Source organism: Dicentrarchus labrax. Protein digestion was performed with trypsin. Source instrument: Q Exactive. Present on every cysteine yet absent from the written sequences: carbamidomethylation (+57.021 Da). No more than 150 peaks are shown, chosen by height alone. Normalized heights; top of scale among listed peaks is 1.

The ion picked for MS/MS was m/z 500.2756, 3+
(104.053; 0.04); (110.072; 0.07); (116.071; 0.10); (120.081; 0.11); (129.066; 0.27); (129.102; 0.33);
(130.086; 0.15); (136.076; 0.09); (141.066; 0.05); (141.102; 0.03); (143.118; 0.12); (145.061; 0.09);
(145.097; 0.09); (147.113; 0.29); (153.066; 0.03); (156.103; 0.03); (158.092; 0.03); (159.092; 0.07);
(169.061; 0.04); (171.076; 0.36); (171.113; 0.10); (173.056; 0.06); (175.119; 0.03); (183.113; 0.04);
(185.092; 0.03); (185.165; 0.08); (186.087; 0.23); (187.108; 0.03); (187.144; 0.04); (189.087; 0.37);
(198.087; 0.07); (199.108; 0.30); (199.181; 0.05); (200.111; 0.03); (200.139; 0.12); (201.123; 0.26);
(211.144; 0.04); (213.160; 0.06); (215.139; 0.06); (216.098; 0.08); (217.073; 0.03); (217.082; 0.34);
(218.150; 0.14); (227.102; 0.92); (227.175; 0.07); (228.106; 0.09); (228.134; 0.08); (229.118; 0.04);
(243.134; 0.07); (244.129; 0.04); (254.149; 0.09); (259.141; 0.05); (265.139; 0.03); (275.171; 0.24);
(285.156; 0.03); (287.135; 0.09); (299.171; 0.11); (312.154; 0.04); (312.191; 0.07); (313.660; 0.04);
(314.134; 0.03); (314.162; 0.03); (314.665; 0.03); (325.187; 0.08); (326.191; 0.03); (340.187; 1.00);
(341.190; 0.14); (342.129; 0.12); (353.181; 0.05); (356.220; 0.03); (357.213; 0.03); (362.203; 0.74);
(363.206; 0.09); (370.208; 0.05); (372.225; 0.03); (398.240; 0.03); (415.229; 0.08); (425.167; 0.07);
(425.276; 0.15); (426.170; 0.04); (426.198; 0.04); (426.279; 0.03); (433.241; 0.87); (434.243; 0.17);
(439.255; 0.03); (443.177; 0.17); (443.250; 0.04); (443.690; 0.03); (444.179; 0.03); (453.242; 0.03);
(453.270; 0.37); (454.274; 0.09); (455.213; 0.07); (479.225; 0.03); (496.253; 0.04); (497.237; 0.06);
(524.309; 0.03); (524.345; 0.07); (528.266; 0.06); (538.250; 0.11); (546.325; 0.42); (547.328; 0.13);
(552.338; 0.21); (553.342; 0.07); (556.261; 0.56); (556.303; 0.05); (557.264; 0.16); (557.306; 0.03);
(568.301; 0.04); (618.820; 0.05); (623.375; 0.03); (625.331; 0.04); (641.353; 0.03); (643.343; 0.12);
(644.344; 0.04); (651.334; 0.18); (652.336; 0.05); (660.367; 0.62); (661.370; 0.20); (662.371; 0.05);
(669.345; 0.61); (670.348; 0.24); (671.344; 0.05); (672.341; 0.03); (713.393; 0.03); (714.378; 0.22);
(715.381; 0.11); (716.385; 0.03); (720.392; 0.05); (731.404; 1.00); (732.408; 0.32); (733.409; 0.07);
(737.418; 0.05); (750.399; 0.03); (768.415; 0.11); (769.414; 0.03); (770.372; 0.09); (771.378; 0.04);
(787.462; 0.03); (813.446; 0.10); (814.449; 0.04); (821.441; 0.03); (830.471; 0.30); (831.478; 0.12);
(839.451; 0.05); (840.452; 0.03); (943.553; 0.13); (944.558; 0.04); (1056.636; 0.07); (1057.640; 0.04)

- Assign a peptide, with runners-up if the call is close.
  TDPELLVANLASGAK
Confidence: 0.99

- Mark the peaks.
  y8 = 731.404; int. PEL = 340.187; int. PE = 227.102; y5 = 433.241; y4 = 362.203; y7 = 660.367; b6 = 669.345; b5 = 556.261; y6 = 546.325; int. PELL = 453.270; a2 = 189.087; b2 = 217.082; y1-H2O = 129.102; y8+i = 732.408; int. PE-CO = 199.108; y9 = 830.471; y1 = 147.113; int. GA = 129.066; y2-NH3 = 201.123; y3 = 275.171; b6+i = 670.348; int. AN = 186.087; y8-NH3 = 714.378; int. PELLV = 552.338; y7+i = 661.370; b6-H2O = 651.334; y5+i = 434.243; b4 = 443.177; b5+i = 557.264; y1-NH3 = 130.086; y2 = 218.150; int. PEL+i = 341.190; y10 = 943.553; y6+i = 547.328; y9+i = 831.478; y7-NH3 = 643.343; int. VA-CO = 143.118; y2-H2O = 200.139; int. DPE = 342.129; y8-NH3+i = 715.381; b7 = 768.415; int. ANL = 299.171; b5-H2O = 538.250; y9-NH3 = 813.446; int. VA = 171.113; int. SG = 145.061; int. PE+i = 228.106; y4+i = 363.206; int. PELL+i = 454.274; int. ASGA = 287.135; int. NL = 228.134; int. LV-CO = 185.165; y5-H2O = 415.229; int. ASG = 216.098; int. LL = 227.175; y11 = 1056.636; y8+2i = 733.409; int. ASG-H2O = 198.087; int. PELLV+i = 553.342; int. EL = 243.134; b4-H2O = 425.167; int. DPEL = 455.213; a5 = 528.266; int. LV = 213.160; int. EL-CO = 215.139; y7+2i = 662.371; int. LL-CO = 199.181; int. ANLA = 370.208; b8 = 839.451; b6-H2O+i = 652.336; y11+i = 1057.640; y9-NH3+i = 814.449; y10+i = 944.558; y7-NH3+i = 644.344; b3 = 314.134; int. VAN = 285.156; b7+i = 769.414; y8-H2O = 713.393; int. AN-CO = 158.092; b8-H2O = 821.441; a6 = 641.353; b8+i = 840.452; int. ELL = 356.220; b7-H2O = 750.399; int. PE-CO+i = 200.111; int. PELLVA = 623.375; b4+i = 444.179; int. LVAN = 398.240; y8-NH3+2i = 716.385

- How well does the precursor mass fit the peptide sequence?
  The mass error is +0.7 ppm, as the calculated m/z is 500.2752.

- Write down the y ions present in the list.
  y1, y2, y3, y4, y5, y6, y7, y8, y9, y10 and y11.

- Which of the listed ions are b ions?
  b2, b3, b4, b5, b6, b7 and b8.